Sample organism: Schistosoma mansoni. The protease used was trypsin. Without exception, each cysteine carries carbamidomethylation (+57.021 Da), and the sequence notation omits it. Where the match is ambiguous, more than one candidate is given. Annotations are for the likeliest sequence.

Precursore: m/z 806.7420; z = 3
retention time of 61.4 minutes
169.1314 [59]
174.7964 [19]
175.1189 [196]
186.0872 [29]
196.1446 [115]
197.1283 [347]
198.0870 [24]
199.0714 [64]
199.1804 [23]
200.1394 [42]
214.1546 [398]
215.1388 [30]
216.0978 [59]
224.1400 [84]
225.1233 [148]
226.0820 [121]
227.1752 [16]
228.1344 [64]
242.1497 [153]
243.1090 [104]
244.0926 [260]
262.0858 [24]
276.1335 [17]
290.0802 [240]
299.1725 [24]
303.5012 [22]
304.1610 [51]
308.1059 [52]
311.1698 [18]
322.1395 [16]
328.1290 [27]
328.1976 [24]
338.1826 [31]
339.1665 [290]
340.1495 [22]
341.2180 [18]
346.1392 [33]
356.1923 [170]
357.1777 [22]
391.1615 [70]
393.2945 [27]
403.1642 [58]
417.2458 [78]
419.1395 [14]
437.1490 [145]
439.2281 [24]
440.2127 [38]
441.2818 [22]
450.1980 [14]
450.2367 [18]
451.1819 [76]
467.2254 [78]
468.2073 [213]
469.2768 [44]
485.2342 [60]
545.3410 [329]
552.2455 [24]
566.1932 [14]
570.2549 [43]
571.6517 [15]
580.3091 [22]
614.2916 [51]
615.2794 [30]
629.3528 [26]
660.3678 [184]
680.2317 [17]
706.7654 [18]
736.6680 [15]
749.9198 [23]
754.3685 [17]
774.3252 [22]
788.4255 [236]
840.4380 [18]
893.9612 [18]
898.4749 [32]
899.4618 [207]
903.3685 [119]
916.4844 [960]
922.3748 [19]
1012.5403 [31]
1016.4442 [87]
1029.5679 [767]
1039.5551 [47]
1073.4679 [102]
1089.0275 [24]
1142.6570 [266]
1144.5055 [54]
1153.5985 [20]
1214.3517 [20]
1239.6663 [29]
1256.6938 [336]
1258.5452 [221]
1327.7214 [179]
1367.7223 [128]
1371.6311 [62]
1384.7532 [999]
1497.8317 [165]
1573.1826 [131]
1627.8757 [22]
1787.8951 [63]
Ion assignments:
mz,ion
175.1189,y1 +R
304.1610,y2 +E
417.2458,y3 +L
545.3410,y4 +K
660.3678,y5 +D
788.4255,y6 +Q
916.4844,y7 +Q
1029.5679,y8 +I
1142.6570,y9 +L
1256.6938,y10 +N
1327.7214,y11 +A
1384.7532,y12 +G
1497.8317,y13 +I
893.9612,y15^2 +CE
1089.0275,y18^2 +NEF
242.1497,b2 +QL
356.1923,b3 +N
485.2342,b4 +E
898.4749,y7-H2O
899.4618,y7-NH3
450.2367,y7-NH3^2
1012.5403,y8-NH3
1239.6663,y10-NH3
1367.7223,y12-NH3
224.1400,b2-H2O
225.1233,b2-NH3
338.1826,b3-H2O
339.1665,b3-NH3
467.2254,b4-H2O
468.2073,b4-NH3
614.2916,b5-H2O
615.2794,b5-NH3
774.3252,b6-H2O
903.3685,b7-H2O
1016.4442,b8-H2O
1073.4679,b9-H2O
1144.5055,b10-H2O
1258.5452,b11-H2O
1371.6311,b12-H2O
214.1546,a2
328.1976,a3
186.0872,internal AN
199.1804,internal LI-CO
200.1394,internal LN-CO
216.0978,internal NE-CO
226.0820,internal NE-H2O
227.1752,internal LI
228.1344,internal LN
243.1090,internal GAN
244.0926,internal NE
262.0858,internal CE-CO
290.0802,internal CE
299.1725,internal ANL
308.1059,internal FC
341.2180,internal NLI
357.1777,internal LNE
391.1615,internal NEF
403.1642,internal CEI
419.1395,internal EFC-H2O
437.1490,internal EFC
469.2768,internal NLIQ
566.1932,internal EFCE
Call: QLNEFCEIGANLIQQDKLER
Probability: 0.99
Lower-ranked matches: none
Modifications: only the fixed ones
Calculated monoisotopic mass: 2417.2009 Da
Precursor error: +1.3 ppm
Share of listed intensity explained: 85%
Bonds covered: 17 of 19
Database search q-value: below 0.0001
Neutral mass: 2417.204 Da
Residues the ladder does not order: Q1-L2, C6-E7